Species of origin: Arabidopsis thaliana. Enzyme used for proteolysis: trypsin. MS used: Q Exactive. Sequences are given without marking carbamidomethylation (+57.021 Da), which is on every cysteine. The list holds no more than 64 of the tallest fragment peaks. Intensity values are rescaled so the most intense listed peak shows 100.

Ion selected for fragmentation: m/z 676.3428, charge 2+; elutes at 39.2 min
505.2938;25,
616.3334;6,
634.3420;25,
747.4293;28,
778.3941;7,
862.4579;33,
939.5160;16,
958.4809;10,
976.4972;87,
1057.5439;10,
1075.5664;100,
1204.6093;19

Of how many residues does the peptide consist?
It has 12 residues.

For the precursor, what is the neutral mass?
The value is 1350.671 Da, the product of (m/z − 1.00728) and 2.

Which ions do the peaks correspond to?
634.34 [y6], 747.43 [y7], 862.46 [y8], 976.50 [y9], 1075.57 [y10], 1204.61 [y11], 616.33 [y6-H2O], 958.48 [y9-H2O]

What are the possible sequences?
FEVNDLESLTGK (confident, 99%)

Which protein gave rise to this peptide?
Magnesium protoporphyrin IX methyltransferase, chloroplastic (CHLM, Q9SW18), residues 198 to 209.